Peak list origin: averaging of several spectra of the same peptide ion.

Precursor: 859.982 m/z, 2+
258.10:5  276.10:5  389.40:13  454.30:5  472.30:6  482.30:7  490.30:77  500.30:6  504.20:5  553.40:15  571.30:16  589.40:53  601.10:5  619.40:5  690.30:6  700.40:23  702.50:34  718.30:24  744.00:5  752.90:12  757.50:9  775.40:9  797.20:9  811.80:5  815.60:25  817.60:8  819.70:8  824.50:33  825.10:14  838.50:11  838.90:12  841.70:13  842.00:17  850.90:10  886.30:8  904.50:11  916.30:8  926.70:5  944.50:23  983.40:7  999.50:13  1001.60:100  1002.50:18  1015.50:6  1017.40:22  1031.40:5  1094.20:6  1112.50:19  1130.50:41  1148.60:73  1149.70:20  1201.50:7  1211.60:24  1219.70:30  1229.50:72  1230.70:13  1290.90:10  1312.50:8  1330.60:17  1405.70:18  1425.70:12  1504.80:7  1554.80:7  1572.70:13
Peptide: TLVDAAFGEILVTLEK
Probability correct: 0.99
Modified residues: none; Chemical formula: C79H131N17O25; Theoretical neutral mass: 1717.9502 Da; Share of listed intensity explained: 83%; Backbone bonds with an ion: 14 of 15
Peaks accounted for: y9 1001.60 | y4 490.30 | y10 1148.60 | b12 1229.50 | y5 589.40 | b11 1130.50 | y6 702.50 | y11 1219.70 | y7 815.60 | b7 718.30 | b12-H2O 1211.60 | y8 944.50 | b7-H2O 700.40 | b10 1017.40 | y10 iso1 1149.70 | b11-H2O 1112.50 | y9 iso1 1002.50 | y13 1405.70 | b13 1330.60 | b6 571.30 | b6-H2O 553.40 | y3 389.40 | b10-H2O 999.50 | b15 1572.70 | b12 iso1 1230.70 | b14-H2O 1425.70 | y14(2+) 752.90 | b9 904.50 | y12 1290.90 | precursor-H2O(2+) 850.90 | b8 775.40 | b8-H2O 757.50 | b9-H2O 886.30 | y14 1504.80 | y9-H2O 983.40 | b5-H2O 482.30 | b15-H2O 1554.80 | b5 500.30 | a7 690.30 | y8-H2O 926.70 | y2 276.10 | y14-H2O(2+) 744.00 | y2-H2O 258.10

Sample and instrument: Taxon: Schizosaccharomyces pombe. Ions fragmented via CID. Expect fragment mass errors of up to 0.5 m/z.